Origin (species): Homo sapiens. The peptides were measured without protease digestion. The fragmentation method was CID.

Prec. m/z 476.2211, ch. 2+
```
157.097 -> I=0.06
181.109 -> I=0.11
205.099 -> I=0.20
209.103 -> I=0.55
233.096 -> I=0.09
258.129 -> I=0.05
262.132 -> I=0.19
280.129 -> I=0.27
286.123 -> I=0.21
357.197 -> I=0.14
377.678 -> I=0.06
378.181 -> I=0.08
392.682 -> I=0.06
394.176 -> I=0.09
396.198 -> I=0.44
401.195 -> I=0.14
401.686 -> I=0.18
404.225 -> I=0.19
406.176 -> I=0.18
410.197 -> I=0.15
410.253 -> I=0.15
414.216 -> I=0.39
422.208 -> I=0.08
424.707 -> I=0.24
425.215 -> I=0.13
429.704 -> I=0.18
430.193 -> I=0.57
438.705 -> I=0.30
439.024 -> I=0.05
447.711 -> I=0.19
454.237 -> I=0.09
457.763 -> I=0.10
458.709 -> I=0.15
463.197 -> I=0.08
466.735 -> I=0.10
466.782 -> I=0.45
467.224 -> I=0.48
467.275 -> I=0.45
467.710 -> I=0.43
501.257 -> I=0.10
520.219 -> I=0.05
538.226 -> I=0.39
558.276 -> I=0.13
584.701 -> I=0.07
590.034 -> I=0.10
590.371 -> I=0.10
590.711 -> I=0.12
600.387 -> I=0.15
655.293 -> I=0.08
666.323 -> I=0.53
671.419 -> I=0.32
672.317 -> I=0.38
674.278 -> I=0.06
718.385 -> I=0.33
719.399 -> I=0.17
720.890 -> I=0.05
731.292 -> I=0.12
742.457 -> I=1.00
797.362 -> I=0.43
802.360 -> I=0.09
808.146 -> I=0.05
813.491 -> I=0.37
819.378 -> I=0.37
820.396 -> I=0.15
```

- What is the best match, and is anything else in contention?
  GPMKSGNFGG - firm

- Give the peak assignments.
  int(FG) = 205.099; a3 = 258.129; y3 = 280.129; b3 = 286.123; int(PMK) = 357.197; y4 = 394.176; b8-H2O²⁺ = 401.195; b8-NH3²⁺ = 401.686; int(SGNF) = 406.176; b8²⁺ = 410.197; b4 = 414.216; b9-H2O²⁺ = 429.704; b9-NH3²⁺ = 430.193; b9²⁺ = 438.705; y9²⁺ = 447.711; parent-H2O²⁺ = 467.224; parent-NH3²⁺ = 467.710; b5 = 501.257; y6-H2O = 520.219; y6 = 538.226; b6 = 558.276; b7-NH3 = 655.293; y7 = 666.323; b7 = 672.317; y8 = 797.362; b8-NH3 = 802.360; b8 = 819.378

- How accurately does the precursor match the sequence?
  Calculated m/z: 476.2213; error: -0.4 ppm.